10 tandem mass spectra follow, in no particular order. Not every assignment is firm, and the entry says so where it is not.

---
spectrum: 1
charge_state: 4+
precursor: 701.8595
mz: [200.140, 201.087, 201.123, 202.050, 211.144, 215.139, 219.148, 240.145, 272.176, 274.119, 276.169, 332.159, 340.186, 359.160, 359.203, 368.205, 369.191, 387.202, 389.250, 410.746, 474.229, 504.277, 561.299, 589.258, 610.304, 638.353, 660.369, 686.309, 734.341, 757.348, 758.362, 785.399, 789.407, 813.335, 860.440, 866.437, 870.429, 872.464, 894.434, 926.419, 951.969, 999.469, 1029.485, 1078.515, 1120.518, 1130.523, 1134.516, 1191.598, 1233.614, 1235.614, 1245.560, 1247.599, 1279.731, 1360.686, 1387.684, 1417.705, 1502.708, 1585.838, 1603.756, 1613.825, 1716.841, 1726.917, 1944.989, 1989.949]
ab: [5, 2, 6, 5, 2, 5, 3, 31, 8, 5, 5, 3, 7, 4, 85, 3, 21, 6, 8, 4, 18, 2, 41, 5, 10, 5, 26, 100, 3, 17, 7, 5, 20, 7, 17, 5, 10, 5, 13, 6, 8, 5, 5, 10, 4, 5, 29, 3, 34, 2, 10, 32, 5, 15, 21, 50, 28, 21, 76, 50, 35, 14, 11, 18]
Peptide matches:
  ERGPEEEHLGILGPVIW[Dioxidation]AEVGDTIR: probable, 90%
Assigned peaks:
b13 1417.705
b15 1613.825
y5 561.299
b11 1247.599
b10 1134.516
y6 660.369
a15 1585.838
y7 789.407
y8 860.440
b12 1360.686
b16 1726.917
b17 1944.989
y9 1078.515
y3 389.250
y10 1191.598
y4 504.277

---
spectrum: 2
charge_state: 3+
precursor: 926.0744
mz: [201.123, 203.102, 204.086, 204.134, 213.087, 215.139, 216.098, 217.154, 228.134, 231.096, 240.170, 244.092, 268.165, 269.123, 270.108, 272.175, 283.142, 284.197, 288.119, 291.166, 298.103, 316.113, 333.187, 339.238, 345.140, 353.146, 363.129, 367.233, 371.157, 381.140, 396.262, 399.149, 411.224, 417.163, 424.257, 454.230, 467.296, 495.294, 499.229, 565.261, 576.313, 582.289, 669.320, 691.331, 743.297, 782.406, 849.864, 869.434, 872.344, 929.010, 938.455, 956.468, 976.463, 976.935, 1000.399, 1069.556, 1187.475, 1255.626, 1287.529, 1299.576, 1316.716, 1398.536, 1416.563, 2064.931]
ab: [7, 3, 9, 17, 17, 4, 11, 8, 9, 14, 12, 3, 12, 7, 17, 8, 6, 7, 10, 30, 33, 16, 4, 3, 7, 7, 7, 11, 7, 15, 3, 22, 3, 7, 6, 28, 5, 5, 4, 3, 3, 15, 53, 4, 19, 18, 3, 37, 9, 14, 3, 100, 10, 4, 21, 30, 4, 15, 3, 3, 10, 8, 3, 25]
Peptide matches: none found

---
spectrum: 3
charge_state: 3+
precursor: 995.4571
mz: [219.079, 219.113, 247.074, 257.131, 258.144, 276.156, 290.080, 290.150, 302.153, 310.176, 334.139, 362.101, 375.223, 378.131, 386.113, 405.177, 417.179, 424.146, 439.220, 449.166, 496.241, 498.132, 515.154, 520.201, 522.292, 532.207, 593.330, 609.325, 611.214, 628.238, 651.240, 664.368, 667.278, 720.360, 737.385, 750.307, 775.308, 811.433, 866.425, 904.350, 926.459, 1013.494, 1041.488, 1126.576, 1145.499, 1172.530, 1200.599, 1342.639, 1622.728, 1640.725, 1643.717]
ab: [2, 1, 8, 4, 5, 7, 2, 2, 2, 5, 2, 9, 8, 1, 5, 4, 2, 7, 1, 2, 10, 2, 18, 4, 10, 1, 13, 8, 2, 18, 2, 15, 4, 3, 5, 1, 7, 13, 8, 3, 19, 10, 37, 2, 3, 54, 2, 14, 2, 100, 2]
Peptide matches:
  EFDQESESFTLEQIVELGM[Oxidation]DQHVEK with an M+1 precursor: uncertain, 60%
Assigned peaks:
y3 375.223
y2 276.156
y2-18 258.144
b4 520.201

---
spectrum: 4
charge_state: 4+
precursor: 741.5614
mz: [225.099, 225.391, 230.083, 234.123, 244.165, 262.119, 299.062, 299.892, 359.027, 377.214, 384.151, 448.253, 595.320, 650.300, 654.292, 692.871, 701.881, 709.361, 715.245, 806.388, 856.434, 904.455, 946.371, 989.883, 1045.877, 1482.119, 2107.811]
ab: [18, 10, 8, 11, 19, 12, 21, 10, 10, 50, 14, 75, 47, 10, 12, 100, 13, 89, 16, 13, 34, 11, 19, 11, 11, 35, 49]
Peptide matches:
  HSC[Carbamidomethyl]QSDGNSIYFHGN[Deamidated]EGSEFNFATTR: uncertain, 55%
  HSC[Carbamidomethyl]QSDGN[Deamidated]SIYFHGNEGSEFNFATTR: outside chance, 30%
Localization is not certain.
Assigned peaks, taking the likeliest candidate:
y6 709.361
y4 448.253
y3 377.214
b19 2107.811
y5 595.320
prec^2+ 1482.119
y7 856.434
b17^2+ 946.371
b2 225.099
b6 715.245
int(FN) 262.119
int(FN-28) 234.123
b18^2+ 989.883

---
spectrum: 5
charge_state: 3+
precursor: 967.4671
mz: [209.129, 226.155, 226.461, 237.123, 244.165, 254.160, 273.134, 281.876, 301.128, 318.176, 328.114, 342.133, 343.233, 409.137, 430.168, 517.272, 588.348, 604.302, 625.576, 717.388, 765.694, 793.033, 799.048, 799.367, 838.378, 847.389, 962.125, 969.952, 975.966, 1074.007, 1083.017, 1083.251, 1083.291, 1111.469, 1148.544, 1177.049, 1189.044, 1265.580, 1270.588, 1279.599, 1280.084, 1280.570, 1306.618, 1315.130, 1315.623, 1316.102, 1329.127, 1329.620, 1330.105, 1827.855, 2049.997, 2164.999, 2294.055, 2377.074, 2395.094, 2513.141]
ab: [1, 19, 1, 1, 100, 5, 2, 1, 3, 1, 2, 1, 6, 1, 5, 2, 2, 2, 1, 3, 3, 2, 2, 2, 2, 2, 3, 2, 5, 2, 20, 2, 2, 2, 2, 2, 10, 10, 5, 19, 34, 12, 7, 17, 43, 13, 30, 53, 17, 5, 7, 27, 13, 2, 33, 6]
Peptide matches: unidentified

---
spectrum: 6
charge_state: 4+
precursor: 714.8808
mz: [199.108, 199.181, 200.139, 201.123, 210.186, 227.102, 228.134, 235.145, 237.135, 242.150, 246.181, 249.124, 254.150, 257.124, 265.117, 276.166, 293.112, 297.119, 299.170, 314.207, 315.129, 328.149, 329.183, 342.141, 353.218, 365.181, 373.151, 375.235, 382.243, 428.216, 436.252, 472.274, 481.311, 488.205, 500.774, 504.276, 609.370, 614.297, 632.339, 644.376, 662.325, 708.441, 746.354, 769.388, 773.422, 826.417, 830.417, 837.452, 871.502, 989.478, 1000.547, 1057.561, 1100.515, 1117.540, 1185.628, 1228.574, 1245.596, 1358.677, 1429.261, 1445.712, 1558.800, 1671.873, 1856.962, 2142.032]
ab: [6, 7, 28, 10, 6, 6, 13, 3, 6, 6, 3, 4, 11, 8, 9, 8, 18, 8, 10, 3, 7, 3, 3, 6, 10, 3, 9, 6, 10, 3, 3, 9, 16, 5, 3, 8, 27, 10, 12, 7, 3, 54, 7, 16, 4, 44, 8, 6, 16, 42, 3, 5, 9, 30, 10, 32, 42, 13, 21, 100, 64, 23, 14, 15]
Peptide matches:
  [Carbamidomethyl]-GLKPGVVYEGQLISIQQYGHQEVTR: uncertain, 55%
  GLK[Carbamidomethyl]PGVVYEGQLISIQQYGHQEVTR: outside chance, 10%
Localization is not certain.
Assigned peaks, taking the likeliest candidate:
y12 1445.712
y13 1558.800
b7 708.441
y7 826.417
y10 1245.596
y8 989.478
y10-17 1228.574
y9 1117.540
a2 200.139
b6 609.370
y14 1671.873
int(YE) 293.112
b8 871.502
y6 769.388
y16 1856.962
y11 1358.677
b2 228.134
y5 632.339
int(PGV) 254.150
y10-18^2+ 614.297
int(KPGV) 382.243
int(IS) 201.123
b11 1185.628
int(GQL) 299.170
int(PGVV) 353.218
y9-17 1100.515
int(YE-28) 265.117
int(QQ) 257.124
y4 504.276
y2 276.166
int(EGQ-18) 297.119
int(EGQ) 315.129
y3 375.235
int(QL) 242.150
b10 1057.561
b9 1000.547
int(LIS) 314.207
int(SIQ) 329.183
b9^2+ 500.774
int(EGQL) 428.216
b8^2+ 436.252

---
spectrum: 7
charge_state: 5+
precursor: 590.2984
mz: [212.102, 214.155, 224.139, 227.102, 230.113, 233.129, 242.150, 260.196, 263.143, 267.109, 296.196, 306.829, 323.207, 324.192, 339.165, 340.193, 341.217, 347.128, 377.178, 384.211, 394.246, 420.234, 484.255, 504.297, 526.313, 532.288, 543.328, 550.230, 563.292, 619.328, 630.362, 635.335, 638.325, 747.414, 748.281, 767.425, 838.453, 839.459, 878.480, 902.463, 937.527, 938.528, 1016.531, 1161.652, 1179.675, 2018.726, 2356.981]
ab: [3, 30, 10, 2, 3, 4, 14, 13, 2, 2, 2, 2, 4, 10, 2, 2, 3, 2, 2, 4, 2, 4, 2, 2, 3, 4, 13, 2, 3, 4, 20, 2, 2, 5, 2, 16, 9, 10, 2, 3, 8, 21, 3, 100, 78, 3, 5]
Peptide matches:
  AAVGGQVPSAC[Carbamidomethyl]SHKQLYTYGVSKHC[Carbamidomethyl]IK with an M+1 precursor: uncertain, 50%
  AAVGGQVPSAC[Carbamidomethyl]SHKQ[Deamidated]LYTYGVSKHC[Carbamidomethyl]IK: outside chance, 10%
Deamidation and a 13C precursor both add about 1 Da.
Assigned peaks, taking the likeliest candidate:
a3 214.155
b9 767.425
b3 242.150
y2 260.196
b10 M+1 839.459
b3-18 224.139
b10 838.453
y3 420.234
y24^3+ 902.463
b6 484.255

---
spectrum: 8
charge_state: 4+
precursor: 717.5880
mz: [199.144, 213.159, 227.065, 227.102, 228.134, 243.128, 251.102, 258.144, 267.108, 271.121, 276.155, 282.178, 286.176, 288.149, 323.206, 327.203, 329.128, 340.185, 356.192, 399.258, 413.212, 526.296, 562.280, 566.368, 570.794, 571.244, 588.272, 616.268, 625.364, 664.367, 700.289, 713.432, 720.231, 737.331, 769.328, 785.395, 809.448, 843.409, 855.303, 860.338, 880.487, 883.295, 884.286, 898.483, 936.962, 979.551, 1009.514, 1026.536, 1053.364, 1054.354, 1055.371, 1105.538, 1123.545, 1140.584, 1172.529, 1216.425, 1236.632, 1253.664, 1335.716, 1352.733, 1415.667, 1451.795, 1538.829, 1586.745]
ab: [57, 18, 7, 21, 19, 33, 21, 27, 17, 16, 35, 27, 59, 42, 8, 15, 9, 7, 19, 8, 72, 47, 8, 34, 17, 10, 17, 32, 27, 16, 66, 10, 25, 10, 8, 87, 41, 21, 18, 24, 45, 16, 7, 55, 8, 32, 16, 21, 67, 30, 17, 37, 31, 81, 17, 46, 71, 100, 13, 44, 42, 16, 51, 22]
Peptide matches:
  NETFC[Carbamidomethyl]AATPSAM[Oxidation]IFGKSDGDRFAVTR with an M+2 precursor: outside chance, 30%
  NETFC[Carbamidomethyl]AATP[Oxidation]SAMIFGKSDGDRFAVTR with an M+2 precursor: outside chance, 5%
Localization is not certain.
Assigned peaks, taking the likeliest candidate:
y10-18 1105.538
y10 1123.545
y10^2+ 562.280
b2-17 227.065

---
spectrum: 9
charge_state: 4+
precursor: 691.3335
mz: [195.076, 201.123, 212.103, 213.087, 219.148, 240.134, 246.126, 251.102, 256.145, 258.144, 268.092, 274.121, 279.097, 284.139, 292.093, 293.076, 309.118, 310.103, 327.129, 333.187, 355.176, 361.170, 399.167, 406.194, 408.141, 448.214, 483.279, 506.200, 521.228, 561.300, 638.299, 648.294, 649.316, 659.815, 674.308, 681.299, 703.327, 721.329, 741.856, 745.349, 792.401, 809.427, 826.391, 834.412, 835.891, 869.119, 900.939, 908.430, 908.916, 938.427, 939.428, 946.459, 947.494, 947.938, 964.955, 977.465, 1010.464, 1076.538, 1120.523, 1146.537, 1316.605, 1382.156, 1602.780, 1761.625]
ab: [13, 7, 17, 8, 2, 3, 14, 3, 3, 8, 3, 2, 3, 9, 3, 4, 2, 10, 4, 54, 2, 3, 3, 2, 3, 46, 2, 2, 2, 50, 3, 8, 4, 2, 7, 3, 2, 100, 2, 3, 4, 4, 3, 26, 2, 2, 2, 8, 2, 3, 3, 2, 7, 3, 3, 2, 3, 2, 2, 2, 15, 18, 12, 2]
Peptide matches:
  NPDPWAKN[Deamidated]LNEKDYELLC[Carbamidomethyl]LDGTR: uncertain, 55%
  NPDPWAKNLN[Deamidated]EKDYELLC[Carbamidomethyl]LDGTR: uncertain, 40%
Localization is not certain.
Assigned peaks, taking the likeliest candidate:
y6 721.329
y3 333.187
y5 561.300
y4 448.214
y7 834.412
b2 212.103
int(LC[Carbamidomethyl]-28) 246.126
b2-17 195.076
b3-17 310.103
int(PW) 284.139
int(EK) 258.144
int(PD) 213.087
y8 947.494
b3 327.129
int(PW-28) 256.145
int(DY-28) 251.102
y6^2+ 361.170
int(EK-18) 240.134
int(DYE) 408.141
b6 681.299
b16^2+ 964.955
int(DPW) 399.167
int(DY) 279.097
y16^2+ 977.465
int(LC[Carbamidomethyl]) 274.121
int(PWA) 355.176
y9 1076.538
int(YEL) 406.194
b3-18 309.118

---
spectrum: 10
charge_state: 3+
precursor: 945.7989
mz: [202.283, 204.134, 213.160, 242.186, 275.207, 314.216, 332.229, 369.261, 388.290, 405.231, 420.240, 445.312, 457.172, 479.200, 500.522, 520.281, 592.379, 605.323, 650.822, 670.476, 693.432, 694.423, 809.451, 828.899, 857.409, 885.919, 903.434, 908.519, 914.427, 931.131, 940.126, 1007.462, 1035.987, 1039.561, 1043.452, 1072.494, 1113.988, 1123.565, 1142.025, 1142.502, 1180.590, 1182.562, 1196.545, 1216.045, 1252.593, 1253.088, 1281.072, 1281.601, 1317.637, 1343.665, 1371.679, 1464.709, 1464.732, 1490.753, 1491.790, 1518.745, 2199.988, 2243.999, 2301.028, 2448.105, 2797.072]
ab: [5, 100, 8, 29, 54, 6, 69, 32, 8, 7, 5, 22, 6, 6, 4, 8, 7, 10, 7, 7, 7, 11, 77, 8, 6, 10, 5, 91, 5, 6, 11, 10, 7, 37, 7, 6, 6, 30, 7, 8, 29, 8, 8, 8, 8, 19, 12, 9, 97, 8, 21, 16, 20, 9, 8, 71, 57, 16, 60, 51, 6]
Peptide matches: not identified

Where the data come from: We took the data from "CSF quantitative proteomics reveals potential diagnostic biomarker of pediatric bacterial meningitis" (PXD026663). The sample was taken from Homo sapiens. Proteins were cut into peptides with trypsin. The instrument used was Q Exactive. Fragments with a clear isotope pattern were recalculated as singly charged ions.